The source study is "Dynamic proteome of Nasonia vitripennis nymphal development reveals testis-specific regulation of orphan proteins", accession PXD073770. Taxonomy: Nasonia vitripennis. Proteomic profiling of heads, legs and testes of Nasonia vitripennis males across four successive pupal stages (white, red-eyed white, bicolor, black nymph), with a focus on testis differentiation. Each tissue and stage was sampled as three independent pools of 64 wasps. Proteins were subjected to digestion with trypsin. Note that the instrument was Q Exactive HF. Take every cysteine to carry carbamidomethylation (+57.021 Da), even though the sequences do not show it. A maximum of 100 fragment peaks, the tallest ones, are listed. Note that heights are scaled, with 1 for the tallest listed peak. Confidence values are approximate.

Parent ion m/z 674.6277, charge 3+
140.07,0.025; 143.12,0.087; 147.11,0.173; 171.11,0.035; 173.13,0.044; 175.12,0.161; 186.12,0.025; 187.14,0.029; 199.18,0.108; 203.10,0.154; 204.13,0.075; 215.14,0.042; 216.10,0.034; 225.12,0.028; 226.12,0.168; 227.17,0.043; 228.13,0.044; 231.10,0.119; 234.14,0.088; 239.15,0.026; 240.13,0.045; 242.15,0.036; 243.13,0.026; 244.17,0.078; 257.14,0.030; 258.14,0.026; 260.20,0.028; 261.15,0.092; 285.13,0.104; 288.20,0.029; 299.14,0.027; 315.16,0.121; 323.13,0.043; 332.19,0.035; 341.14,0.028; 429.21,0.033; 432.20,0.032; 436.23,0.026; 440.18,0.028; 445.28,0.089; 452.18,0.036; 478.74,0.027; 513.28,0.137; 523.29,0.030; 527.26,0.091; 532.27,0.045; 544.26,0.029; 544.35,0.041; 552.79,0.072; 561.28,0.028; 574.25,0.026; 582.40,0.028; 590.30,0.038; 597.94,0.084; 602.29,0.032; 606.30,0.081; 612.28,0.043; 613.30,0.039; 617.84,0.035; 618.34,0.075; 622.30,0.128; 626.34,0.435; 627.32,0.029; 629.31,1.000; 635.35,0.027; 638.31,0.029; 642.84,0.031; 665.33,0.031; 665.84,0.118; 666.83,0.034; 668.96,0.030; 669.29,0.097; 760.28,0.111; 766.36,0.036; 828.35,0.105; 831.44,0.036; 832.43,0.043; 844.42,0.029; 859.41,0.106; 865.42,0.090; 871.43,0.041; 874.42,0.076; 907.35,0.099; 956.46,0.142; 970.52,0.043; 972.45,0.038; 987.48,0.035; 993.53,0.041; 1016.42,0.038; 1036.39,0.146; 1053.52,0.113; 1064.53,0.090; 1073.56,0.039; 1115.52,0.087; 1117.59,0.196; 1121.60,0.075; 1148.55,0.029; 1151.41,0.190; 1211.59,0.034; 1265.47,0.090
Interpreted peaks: 175.12 y1 +R; 532.27 y4 +GNW; 629.31 y5 +P; 315.16 y5(2+); 436.23 y7(2+) +NK; 1115.52 y9 +ED; 597.94 y15(3+); 760.28 b7; 907.35 b8 +F; 1036.39 b9 +E; 1151.41 b10 +D; 1265.47 b11 +N; 612.28 y5-NH3; 668.96 prec-NH3(3+)
Interpretation: DDNRDSGFEDNKPGNWR, probability 99%
Mods: none
Calculated mass: 2020.8623 Da
Share of listed intensity explained: 29%
Taxon: Nasonia vitripennis
Observed mass: 2020.861 Da
Order not fixed by the main ion series: N3-G7, G14-W16
Looks chimeric with: IIQKVQDYVNK, charge 2, m/z 674.39; its peaks: 147.11 y1; 227.17 b2; 261.15 y2; 523.29 y4; 582.40 b5; 638.31 y5; 993.53 y8; 1121.60 y9